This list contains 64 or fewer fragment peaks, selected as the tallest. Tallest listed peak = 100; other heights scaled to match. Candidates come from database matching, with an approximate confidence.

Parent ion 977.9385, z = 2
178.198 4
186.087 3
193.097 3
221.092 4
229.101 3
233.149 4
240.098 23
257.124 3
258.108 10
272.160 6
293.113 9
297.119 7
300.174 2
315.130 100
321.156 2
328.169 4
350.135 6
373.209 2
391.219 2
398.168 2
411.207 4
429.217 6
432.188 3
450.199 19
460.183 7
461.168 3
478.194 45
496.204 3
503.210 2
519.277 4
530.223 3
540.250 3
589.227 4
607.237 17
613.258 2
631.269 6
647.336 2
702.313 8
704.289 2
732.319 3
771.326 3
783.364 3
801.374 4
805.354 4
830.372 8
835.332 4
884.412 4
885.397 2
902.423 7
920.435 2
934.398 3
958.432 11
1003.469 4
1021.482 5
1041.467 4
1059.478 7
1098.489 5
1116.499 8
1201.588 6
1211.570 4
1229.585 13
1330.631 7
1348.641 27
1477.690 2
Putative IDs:
#1 [Acetyl]-SQGYEPMVTSGEQQTGLT, probability 99%
Modified residues: acetylation on the N-terminus
Share of listed intensity explained: 73%
From protein: Uncharacterized protein (LOC112275912, A0A2K1IJ93)
Location: 2-19
Species: Physcomitrium patens
Precursor neutral mass: 1953.862 Da
Annotation:
- 315.13: b3
- 478.19: b4
- 1348.64: y13
- 240.10: b2-H2O
- 450.20: a4
- 607.24: b5
- 258.11: b2
- 293.11: int YE
- 1330.63: y13-H2O
- 902.42: y9-H2O
- 297.12: b3-H2O
- 460.18: b4-H2O
- 272.16: y3-H2O
- 429.22: int PMVT
- 350.14: int GYE
- 1021.48: y10
- 589.23: b5-H2O
- 328.17: int PMV
- 233.15: y2
- 221.09: int GY
- 835.33: b7
- 1003.47: y10-H2O
- 519.28: y5
- 934.40: b8
- 186.09: int QG
- 257.12: int QQ
- 461.17: b4-NH3
- 229.10: int PM
- 193.10: int GY-CO
- 391.22: y4
- 920.44: y9
- 647.34: y6
- 704.29: b6
- 373.21: y4-H2O
- 1477.69: y14

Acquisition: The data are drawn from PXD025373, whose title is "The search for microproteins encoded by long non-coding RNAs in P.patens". The analysed material came from Physcomitrium patens. Endogenous peptide extraction as described previously; LC-MS/MS on a Q Exactive HF. Conditions of this sample: material: gametophore; extract: endogenous peptides. No digest: the peptides were measured without adding a protease. Run on Q Exactive HF, fragmented with HCD.